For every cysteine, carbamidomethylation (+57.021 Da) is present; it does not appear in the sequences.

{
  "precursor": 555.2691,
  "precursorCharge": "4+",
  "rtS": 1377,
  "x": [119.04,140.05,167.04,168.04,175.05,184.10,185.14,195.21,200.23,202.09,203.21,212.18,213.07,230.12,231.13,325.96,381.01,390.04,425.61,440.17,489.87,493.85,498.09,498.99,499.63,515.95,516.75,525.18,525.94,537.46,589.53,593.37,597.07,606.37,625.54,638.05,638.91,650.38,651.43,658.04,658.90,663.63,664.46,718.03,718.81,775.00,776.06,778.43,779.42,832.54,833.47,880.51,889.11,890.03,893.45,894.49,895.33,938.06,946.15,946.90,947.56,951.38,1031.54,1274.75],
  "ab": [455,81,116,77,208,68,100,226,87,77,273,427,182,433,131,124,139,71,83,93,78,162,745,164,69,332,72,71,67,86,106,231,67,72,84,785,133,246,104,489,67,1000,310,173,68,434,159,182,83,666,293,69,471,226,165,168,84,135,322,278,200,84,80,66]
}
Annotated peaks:
- y1 +R, 175.05
- y5, 650.38
- y5^2, 325.96
- y6 +Q, 778.43
- y6^2, 390.04
- y7 +D, 893.45
- y8^2 +H, 515.95
- y9^2 +F, 589.53
- y10 +P, 1274.75
- y10^2, 638.05
- y10^3, 425.61
- y11^2 +C, 718.03
- y12^2 +N, 775.00
- y13^2 +D, 832.54
- y14^2 +L, 889.11
- y15^2 +N, 946.15
- y16^3 +P, 663.63
- b2 +TQ, 230.12
- a2, 202.09
- y5 iso1, 651.43
- y6 iso1, 779.42
Sequence: TQPNLDNCPFHDQPHLKR via the M+1 peak
Conf.: leaning, 75%
Alternatives: TQPN(deam)LDNCPFHDQPHLKR (doubtful, 5%)
From protein: Cystatin-C (CST3, P01034)
Protein positions: 102-119
Observed mass: 2217.047 Da (M+1 peak)

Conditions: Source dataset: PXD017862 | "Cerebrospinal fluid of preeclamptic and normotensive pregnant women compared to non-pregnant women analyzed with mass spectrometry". Source species: Homo sapiens. The sample: material: cerebrospinal fluid; clinical group: non-pregnant. Proteolysis was carried out with trypsin. Fragmentation was carried out by HCD, with Orbitrap Fusion Lumos as the instrument. Expect fragment mass errors of up to 0.5 m/z.